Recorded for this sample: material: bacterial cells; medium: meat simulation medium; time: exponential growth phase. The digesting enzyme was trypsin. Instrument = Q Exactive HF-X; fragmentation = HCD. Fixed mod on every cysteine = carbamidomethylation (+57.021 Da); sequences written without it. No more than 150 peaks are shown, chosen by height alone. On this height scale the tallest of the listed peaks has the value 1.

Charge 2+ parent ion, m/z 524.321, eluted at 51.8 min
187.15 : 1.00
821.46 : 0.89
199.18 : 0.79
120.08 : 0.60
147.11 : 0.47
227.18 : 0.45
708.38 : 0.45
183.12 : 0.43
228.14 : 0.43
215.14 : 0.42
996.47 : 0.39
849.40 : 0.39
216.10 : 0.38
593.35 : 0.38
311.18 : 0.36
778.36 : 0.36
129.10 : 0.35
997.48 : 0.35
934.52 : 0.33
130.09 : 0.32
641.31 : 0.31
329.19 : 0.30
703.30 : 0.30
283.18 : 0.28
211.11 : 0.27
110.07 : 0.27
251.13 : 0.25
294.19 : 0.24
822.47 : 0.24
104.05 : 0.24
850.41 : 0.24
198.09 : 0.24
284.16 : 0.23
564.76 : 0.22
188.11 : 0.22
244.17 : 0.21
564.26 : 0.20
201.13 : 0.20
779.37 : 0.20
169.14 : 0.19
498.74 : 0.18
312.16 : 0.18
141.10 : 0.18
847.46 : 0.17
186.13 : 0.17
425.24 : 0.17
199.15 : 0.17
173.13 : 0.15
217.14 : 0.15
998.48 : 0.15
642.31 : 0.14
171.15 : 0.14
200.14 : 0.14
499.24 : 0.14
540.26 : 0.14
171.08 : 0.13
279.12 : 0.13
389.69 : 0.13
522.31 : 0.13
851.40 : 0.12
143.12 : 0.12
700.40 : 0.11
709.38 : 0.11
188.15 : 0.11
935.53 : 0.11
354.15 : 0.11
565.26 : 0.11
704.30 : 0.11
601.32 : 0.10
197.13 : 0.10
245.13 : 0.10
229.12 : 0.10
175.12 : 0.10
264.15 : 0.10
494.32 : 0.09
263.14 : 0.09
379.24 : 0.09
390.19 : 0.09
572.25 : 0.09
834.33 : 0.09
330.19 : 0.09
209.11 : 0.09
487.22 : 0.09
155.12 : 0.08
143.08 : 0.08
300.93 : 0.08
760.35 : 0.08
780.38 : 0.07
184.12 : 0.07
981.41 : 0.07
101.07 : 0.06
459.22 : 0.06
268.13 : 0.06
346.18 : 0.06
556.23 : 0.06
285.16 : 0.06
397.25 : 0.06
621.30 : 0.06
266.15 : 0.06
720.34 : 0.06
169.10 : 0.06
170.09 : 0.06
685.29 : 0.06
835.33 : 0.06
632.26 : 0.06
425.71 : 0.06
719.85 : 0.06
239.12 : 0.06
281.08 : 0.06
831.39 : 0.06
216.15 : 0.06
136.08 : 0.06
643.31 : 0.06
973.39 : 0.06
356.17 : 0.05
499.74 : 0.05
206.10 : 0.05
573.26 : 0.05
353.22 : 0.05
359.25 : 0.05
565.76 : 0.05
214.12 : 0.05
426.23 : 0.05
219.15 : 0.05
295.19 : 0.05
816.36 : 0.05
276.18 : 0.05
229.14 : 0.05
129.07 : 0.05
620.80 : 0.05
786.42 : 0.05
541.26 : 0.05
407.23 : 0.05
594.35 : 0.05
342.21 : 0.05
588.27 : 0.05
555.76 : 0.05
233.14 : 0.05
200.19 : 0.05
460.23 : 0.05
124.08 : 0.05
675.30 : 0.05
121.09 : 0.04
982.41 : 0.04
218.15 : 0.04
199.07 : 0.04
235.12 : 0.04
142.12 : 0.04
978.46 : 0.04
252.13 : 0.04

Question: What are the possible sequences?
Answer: ILLDAYAIR
Match confidence: 0.99
Alternatives: n/a

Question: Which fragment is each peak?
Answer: y1 175.12, y3 359.25, y4 522.31, y5 593.35, y6 708.38, y7 821.46, b2 227.18, a2 199.18, imm. Y 136.08, a2 isotope 200.19, y5 isotope 594.35, y6 isotope 709.38, y7 isotope 822.47
Probably mixed in: INTIMFAHTDMFK (3+, m/z 523.60): y1 147.11, b2 228.14, y2 294.19, b3 329.19, y4 540.26, y5 641.31, y6 778.36, y7 849.40, y8 996.47